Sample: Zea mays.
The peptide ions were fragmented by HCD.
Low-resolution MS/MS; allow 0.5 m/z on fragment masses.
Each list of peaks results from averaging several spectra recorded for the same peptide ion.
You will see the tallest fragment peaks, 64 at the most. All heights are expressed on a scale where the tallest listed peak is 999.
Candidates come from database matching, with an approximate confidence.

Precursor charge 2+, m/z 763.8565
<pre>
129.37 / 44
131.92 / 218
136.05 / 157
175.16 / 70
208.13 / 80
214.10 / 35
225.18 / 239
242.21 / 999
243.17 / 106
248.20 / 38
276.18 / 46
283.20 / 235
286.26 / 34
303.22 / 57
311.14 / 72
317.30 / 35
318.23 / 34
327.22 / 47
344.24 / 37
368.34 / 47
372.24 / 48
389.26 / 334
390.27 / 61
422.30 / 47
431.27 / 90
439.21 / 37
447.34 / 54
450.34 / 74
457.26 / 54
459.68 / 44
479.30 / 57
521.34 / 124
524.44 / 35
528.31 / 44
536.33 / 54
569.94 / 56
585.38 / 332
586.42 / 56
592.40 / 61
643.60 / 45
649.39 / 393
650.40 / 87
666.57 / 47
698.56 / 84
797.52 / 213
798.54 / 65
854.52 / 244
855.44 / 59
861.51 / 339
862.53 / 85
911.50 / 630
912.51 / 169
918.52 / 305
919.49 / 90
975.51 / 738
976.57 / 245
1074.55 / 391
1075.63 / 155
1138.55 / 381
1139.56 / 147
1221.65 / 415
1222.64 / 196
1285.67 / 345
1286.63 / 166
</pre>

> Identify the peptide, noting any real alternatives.
  LQFYGGPDGAAM(ox)QR | confident

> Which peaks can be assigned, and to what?
y_1 175.16 | y_2 303.22 | y_3 450.34 | y_4 521.34 | y_6 649.39 | y_8 861.51 | y_8^2 431.27 | y_9 918.52 | y_10 975.51 | y_11 1138.55 | y_11^2 569.94 | y_12 1285.67 | y_12^2 643.60 | b_2 242.21 | b_3 389.26 | y_2-17 286.26 | y_8-18^2 422.30 | y_10-18^2 479.30 | y_13-18^2 698.56 | b_2-17 225.18 | b_3-17 372.24 | a_2 214.10 | a_4 524.44 | imm Y 136.05 | b_3 isotope 390.27 | y_6 isotope 650.40 | y_8 isotope 862.53 | y_9 isotope 919.49 | y_10 isotope 976.57 | y_11 isotope 1139.56 | y_12 isotope 1286.63